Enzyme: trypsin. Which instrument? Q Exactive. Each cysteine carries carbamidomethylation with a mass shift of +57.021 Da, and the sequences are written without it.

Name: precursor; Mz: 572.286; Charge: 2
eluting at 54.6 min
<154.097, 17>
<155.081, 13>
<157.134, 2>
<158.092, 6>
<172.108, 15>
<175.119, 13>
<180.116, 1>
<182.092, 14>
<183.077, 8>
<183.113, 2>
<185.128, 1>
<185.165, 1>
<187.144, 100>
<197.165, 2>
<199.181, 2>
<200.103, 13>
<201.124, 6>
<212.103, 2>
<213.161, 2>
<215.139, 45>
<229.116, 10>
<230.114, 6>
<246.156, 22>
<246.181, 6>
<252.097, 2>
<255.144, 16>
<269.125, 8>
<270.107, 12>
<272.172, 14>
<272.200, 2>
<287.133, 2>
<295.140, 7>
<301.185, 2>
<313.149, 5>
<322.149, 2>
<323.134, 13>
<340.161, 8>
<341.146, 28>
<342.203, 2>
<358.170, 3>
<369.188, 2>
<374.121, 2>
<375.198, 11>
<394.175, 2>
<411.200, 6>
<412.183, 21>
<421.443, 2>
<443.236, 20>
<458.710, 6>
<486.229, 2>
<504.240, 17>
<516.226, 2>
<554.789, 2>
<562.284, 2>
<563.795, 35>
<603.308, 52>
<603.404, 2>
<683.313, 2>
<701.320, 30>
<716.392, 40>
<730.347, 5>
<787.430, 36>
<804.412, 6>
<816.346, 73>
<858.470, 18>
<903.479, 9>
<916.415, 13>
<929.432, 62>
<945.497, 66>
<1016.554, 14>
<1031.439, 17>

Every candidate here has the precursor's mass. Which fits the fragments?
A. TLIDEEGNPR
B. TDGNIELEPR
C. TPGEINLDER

Candidate A, TLIDEEGNPR. b and y ions matched to peaks: 7 for A, 2 for B and 1 for C.

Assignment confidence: very strong
Ion assignments:
| m/z | ion |
|---|---|
| 158.092 | y1-NH3 |
| 175.119 | y1 |
| 187.144 | a2 |
| 215.139 | b2 |
| 255.144 | y2-NH3 |
| 269.125 | GNP internal |
| 272.172 | y2 |
| 342.203 | LID internal |
| 369.188 | y3-NH3 |
| 374.121 | DEE internal |
| 443.236 | y4 |
| 701.320 | y6 |
| 816.346 | y7 |
| 929.432 | y8 |
Probably co-isolated: QASAAIVEEAR/2 at m/z 572.80, with b2 200.103, y2 246.156, b3 287.133, b4 358.170, y3 375.198, y4 504.240, y5 603.308, y6 716.392, y7 787.430, y8 858.470, y9 945.497